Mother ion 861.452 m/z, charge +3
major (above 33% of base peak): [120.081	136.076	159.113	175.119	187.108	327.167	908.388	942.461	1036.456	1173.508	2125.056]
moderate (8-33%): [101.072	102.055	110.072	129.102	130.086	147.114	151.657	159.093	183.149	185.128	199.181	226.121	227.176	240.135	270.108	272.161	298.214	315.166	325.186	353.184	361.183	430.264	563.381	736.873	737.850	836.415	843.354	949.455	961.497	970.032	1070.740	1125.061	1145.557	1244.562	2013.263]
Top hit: SVSALLQNVSLLLAHGAPMFGDEGR
Match confidence: 90%
Modifications: none | Theoretical neutral mass: 2581.3323 Da | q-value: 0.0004 | Residues the ladder does not order: S1-V2, S3-L5, L6-Q7, N8-L13, G16-A17, P18-D22, E23-G24
Labelled peaks: 101.072 -> Q immonium, 102.055 -> E immonium, 110.072 -> H immonium, 120.081 -> F immonium, 159.113 -> a2, 175.119 -> y1, 185.128 -> AL internal, 187.108 -> b2, 199.181 -> LL-CO internal, 226.121 -> GAP internal, 227.176 -> LL internal, 272.161 -> SAL internal, 298.214 -> ALL internal, 327.167 -> b4-H2O, 361.183 -> y3, 908.388 -> y8, 942.461 -> y18²⁺, 1036.456 -> y10, 1173.508 -> y11, 1244.562 -> y12, 2125.056 -> y20

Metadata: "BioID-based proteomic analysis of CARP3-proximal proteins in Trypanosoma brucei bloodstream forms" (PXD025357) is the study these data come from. Species sampled: Trypanosoma brucei. Recorded for this sample: material: cells; time: bloodstream form. The protein sample was treated with trypsin for digestion. Acquired on Q Exactive. These are deconvoluted peaks, so an ion of higher charge, the precursor included, can appear at its 1+ m/z.